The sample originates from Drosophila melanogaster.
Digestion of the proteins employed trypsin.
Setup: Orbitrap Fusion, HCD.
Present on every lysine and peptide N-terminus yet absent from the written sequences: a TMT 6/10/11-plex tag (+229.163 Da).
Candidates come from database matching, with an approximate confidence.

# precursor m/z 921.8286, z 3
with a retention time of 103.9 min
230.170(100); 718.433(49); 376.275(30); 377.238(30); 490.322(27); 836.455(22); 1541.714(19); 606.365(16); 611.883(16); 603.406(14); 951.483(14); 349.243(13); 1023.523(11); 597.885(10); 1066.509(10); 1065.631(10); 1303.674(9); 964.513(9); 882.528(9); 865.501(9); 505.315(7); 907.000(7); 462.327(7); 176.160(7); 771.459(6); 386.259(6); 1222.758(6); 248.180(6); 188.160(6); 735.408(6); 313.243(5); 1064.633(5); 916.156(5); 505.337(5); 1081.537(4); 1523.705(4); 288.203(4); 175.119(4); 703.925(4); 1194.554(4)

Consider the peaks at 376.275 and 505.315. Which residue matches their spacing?
The gap amounts to 129.040; the matching residue is glutamate (E) at residue mass 129.043.

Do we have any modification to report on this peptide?
No, nothing to report.

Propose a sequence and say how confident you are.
{"FLIDFKPSYQDDTETEK": "near certain, 99%"}

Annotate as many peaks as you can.
m/z 376.28: y1 +K
m/z 505.32: y2 +E
m/z 606.37: y3 +T
m/z 735.41: y4 +E
m/z 836.46: y5 +T
m/z 951.48: y6 +D
m/z 1066.51: y7 +D
m/z 1541.71: y11
m/z 1023.52: y13^2+ +FK
m/z 377.24: b1 +F
m/z 490.32: b2 +L
m/z 603.41: b3 +I
m/z 718.43: b4 +D
m/z 865.50: b5 +F
m/z 1222.76: b6 +K
m/z 611.88: b6^2+
m/z 703.93: b8^2+ +PS
m/z 907.00: b11^2+ +YQD
m/z 964.51: b12^2+ +D
m/z 1523.71: y11-18
m/z 349.24: a1
m/z 462.33: a2
m/z 916.16: p-17^3+
m/z 505.34: FK internal
m/z 230.17: cleaved tag

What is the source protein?
Cathepsin propeptide inhibitor domain-containing protein (Dmel\CG6357, A1Z9I0), residues 255 to 271 (other genes whose proteins hold it: 1).

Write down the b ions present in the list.
b1, b2, b3, b4, b5, b6, b8, b11 and b12.